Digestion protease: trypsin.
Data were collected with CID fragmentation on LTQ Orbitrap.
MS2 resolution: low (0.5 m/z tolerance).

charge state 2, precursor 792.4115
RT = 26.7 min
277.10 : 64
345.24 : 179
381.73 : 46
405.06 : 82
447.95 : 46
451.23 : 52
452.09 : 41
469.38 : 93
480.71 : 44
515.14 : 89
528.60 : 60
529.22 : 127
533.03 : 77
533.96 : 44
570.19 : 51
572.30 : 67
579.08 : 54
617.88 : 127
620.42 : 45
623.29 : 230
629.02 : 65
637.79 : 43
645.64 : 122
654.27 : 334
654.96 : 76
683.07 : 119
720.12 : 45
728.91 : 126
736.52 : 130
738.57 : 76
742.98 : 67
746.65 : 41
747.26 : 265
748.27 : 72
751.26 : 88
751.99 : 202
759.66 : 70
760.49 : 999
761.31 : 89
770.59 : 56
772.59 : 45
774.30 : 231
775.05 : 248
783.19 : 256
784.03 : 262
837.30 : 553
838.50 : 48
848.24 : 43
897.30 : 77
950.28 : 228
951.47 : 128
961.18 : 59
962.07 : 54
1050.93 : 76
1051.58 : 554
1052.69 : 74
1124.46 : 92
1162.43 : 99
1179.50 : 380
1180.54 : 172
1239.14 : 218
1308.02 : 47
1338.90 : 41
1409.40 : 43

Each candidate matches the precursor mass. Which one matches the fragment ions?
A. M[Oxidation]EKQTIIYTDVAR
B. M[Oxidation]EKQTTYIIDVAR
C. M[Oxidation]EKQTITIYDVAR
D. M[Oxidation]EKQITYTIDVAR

Selected: C, M[Oxidation]EKQTITIYDVAR. How many b and y ions match? 16 for A, 14 for B, 20 for C and 16 for D.

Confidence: 0.99
Matched peaks:
- y3, 345.24
- y5, 623.29
- y6, 736.52
- y7, 837.30
- y8, 950.28
- y9, 1051.58
- y10, 1179.50
- y11(2+), 654.27
- b2, 277.10
- b3, 405.06
- b4, 533.03
- b6, 747.26
- b7, 848.24
- b9, 1124.46
- b12, 1409.40
- y10-NH3, 1162.43
- b4-H2O, 515.14
- precursor-H2O(2+), 783.19
- b6 13C, 748.27
- y7 13C, 838.50
- y8 13C, 951.47
- y9 13C, 1052.69
- y10 13C, 1180.54